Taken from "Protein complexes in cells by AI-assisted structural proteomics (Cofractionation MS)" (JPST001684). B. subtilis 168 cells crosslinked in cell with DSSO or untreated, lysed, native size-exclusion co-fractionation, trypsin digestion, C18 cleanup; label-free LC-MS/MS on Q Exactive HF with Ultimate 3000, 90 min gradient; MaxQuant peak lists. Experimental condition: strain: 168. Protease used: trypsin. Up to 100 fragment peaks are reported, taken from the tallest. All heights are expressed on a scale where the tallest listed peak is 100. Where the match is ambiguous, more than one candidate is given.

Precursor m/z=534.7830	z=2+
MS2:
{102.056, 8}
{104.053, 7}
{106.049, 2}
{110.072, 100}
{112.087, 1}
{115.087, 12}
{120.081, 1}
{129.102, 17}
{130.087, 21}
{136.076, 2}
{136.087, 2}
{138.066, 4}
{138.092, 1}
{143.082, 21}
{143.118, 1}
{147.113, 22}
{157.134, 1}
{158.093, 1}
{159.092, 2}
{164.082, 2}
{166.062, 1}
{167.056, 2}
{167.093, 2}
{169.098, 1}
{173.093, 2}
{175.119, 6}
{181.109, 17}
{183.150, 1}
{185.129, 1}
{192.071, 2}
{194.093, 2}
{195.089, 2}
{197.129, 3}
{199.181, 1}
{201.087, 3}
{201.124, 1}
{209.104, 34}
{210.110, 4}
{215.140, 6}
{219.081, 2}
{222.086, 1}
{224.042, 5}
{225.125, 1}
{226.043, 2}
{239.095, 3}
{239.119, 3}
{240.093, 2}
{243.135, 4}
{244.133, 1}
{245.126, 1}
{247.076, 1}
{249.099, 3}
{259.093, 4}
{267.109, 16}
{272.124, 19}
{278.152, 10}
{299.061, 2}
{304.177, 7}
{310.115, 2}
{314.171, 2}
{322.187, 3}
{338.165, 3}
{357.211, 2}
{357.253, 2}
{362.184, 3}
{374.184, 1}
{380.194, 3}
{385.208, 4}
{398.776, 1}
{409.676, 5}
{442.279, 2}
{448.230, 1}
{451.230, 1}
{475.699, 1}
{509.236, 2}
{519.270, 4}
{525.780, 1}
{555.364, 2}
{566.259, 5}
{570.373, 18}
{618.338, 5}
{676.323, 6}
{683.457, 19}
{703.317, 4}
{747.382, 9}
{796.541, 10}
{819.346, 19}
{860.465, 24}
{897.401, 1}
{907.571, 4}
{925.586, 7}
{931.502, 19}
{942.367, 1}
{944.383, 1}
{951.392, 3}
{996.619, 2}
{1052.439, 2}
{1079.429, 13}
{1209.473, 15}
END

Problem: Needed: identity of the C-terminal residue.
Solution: Arginine, i.e. R.

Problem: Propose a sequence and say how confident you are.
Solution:
1. HAIEVAWSR (prob. 0.99)

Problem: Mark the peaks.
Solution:
| m/z | ion |
|---|---|
| 175.119 | y1 |
| 448.230 | y3 |
| 519.270 | y4 |
| 618.338 | y5 |
| 747.382 | y6 |
| 860.465 | y7 |
| 931.502 | y8 |
| 209.104 | b2 |
| 322.187 | b3 |
| 451.230 | b4 |
| 158.093 | y1-NH3 |
| 245.126 | y2-NH3 |
| 304.177 | b3-H2O |
| 181.109 | a2 |
| 525.780 | p-H2O^2+ |
| 314.171 | AIE internal |
| 102.056 | immonium E |
| 110.072 | immonium H |
| 112.087 | immonium R-NH3 |
| 159.092 | immonium W |